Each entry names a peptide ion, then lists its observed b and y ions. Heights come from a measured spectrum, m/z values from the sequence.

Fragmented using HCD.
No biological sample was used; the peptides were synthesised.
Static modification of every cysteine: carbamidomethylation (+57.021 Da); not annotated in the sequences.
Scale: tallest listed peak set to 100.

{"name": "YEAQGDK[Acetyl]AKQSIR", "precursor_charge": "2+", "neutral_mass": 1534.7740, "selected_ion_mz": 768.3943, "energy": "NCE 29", "m_z": [622.341, 1044.580, 293.113, 686.863, 586.823, 872.531, 503.294, 1243.675, 1172.638, 702.426, 631.389, 175.119, 364.150, 375.235, 522.793, 987.558, 492.209, 664.257, 1161.553, 436.769, 905.400, 1361.670, 834.363, 1372.718], "h": [100, 54, 32, 22, 19, 19, 17, 17, 16, 15, 14, 13, 13, 13, 11, 11, 7, 4, 4, 2, 2, 2, 1, 1], "ion": ["y11++", "y9+", "b2+", "y12++", "y10++", "y7+", "y4+", "y11+", "y10+", "y6+", "y5+", "y1+", "b3+", "y3+", "y9++", "y8+", "b4+", "b6+", "b10+", "y7++", "b8+", "b12+", "b7+", "y12+"]}

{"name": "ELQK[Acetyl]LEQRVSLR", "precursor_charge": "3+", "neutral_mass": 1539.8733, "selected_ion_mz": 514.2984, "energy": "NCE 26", "m_z": [585.851, 500.799, 649.881, 444.257, 379.735, 315.706, 243.134, 706.423, 375.235, 474.303, 541.298], "h": [100, 87, 73, 56, 16, 4, 3, 3, 2, 1, 1], "ion": ["y9++", "y8++", "y10++", "y7++", "y6++", "y5++", "b2+", "y11++", "y3+", "y4+", "b4+"]}

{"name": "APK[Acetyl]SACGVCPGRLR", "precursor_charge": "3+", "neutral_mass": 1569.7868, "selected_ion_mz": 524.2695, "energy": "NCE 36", "m_z": [616.803, 701.856, 573.287, 339.203, 537.768, 750.382, 175.119, 598.378, 758.409, 457.753, 169.097, 288.203, 299.693, 379.708, 426.235], "h": [100, 74, 20, 12, 11, 10, 7, 5, 5, 4, 3, 2, 2, 2, 2], "ion": ["y11++", "y12++", "y10++", "b3+", "y9++", "y13++", "y1+", "y5+", "y6+", "y8++", "b2+", "y2+", "y5++", "y6++", "b4+"]}

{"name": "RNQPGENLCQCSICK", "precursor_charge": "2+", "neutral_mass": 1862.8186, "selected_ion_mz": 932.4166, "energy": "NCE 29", "m_z": [307.143, 399.210, 1557.690, 909.454, 1197.543, 796.370, 1465.623, 1069.484, 1357.574, 147.113, 507.260, 955.379, 271.151, 667.290, 682.327, 420.228, 1068.464, 1444.606, 1717.720], "h": [100, 57, 47, 32, 32, 23, 23, 22, 18, 17, 15, 15, 14, 14, 14, 10, 10, 10, 10], "ion": ["y2+", "b3+", "b13+", "b8+", "b10+", "b7+", "y12+", "b9+", "b11+", "y1+", "y4+", "y7+", "b2+", "y5+", "b6+", "y3+", "y8+", "b12+", "b14+"]}

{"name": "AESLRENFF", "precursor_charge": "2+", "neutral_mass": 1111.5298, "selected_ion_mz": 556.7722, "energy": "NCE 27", "m_z": [912.457, 947.458, 800.390, 166.086, 201.087, 313.155, 712.341, 474.233, 825.425, 557.304, 400.698, 288.119, 686.347, 401.203, 1041.500], "h": [100, 55, 52, 48, 42, 19, 12, 11, 11, 9, 7, 6, 6, 4, 4], "ion": ["y7+", "b8+", "b7+", "y1+", "b2+", "y2+", "y5+", "b8++", "y6+", "b5+", "b7++", "b3+", "b6+", "b4+", "y8+"]}

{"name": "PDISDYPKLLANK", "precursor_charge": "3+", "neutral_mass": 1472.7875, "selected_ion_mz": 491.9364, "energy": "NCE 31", "m_z": [213.087, 688.875, 147.113, 574.819, 783.509, 631.361, 528.230, 558.361, 473.790, 445.277, 392.258, 261.156, 1148.631, 332.193, 326.171, 686.456, 691.293, 515.266, 531.303, 946.572, 664.348, 1061.599, 413.203, 916.441, 343.732, 607.327, 1029.525, 131.081], "h": [100, 80, 71, 69, 56, 53, 46, 46, 44, 33, 31, 29, 28, 25, 24, 22, 19, 13, 12, 12, 10, 9, 7, 6, 4, 3, 3, 1], "ion": ["b2+", "y12++", "y1+", "y10++", "y7+", "y11++", "b5+", "y5+", "y8++", "y4+", "y7++", "y2+", "y10+", "y3+", "b3+", "y6+", "b6+", "b9++", "y9++", "y8+", "b12++", "y9+", "b4+", "b8+", "y6++", "b11++", "b9+", "y2++"]}

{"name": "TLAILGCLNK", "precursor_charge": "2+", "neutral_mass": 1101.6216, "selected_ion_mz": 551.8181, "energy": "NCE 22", "m_z": [888.497, 591.292, 704.376, 215.139, 286.176, 817.460, 399.260, 512.344, 444.752, 534.270, 261.156, 147.113, 501.294, 352.692, 374.240, 409.234, 569.366, 729.396, 842.480, 956.523], "h": [100, 65, 64, 55, 46, 34, 33, 18, 9, 6, 5, 3, 3, 2, 2, 2, 2, 2, 2, 2], "ion": ["y8+", "y5+", "y6+", "b2+", "b3+", "y7+", "b4+", "b5+", "y8++", "y4+", "y2+", "y1+", "y9++", "y6++", "y3+", "y7++", "b6+", "b7+", "b8+", "b9+"]}

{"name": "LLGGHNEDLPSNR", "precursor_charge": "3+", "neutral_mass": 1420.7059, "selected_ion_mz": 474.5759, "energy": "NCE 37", "m_z": [473.247, 586.331, 944.443, 376.194, 175.119, 701.358, 541.255, 830.400, 237.127, 836.390, 598.276, 227.175, 289.162, 654.818, 478.277, 569.765, 721.363], "h": [100, 57, 31, 23, 18, 17, 15, 15, 14, 10, 9, 7, 5, 4, 3, 3, 1], "ion": ["y4+", "y5+", "y8+", "y3+", "y1+", "y6+", "y9++", "y7+", "y4++", "b8+", "y11++", "b2+", "y2+", "y12++", "b5+", "y10++", "b7+"]}